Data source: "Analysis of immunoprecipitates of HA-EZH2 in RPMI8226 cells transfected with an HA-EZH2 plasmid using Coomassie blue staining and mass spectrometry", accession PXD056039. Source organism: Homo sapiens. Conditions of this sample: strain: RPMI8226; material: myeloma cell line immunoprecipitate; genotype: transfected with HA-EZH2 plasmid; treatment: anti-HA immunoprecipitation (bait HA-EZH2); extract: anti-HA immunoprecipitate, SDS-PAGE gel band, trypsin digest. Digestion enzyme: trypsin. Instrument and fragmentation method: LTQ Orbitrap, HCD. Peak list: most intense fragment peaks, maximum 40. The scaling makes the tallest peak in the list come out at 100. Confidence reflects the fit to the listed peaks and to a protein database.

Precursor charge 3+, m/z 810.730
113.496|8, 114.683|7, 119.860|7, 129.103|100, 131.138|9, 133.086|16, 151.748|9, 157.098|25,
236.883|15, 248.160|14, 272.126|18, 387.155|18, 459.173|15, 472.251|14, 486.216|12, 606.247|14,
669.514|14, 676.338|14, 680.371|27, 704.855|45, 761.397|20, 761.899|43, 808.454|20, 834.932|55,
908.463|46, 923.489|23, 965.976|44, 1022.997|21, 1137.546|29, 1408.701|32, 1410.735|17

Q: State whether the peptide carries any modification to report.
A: Negative.

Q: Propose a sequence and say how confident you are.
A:
  GVDDLDFFIGDEAIDKPTYATK, very strong

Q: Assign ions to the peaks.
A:
129.10	a2
834.93	y15 2+
908.46	y16 2+
704.86	y13 2+
965.98	y17 2+
1408.70	y13
1137.55	y20 2+
680.37	y6
157.10	b2
923.49	y8
761.40	y14 2+
808.45	y7
387.16	b4
272.13	b3
459.17	DDLD internal
248.16	y2
676.34	y12 2+

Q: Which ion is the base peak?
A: At m/z 129.103: a2, corresponding to the first 2 residues (GV), charge 1+, minus CO.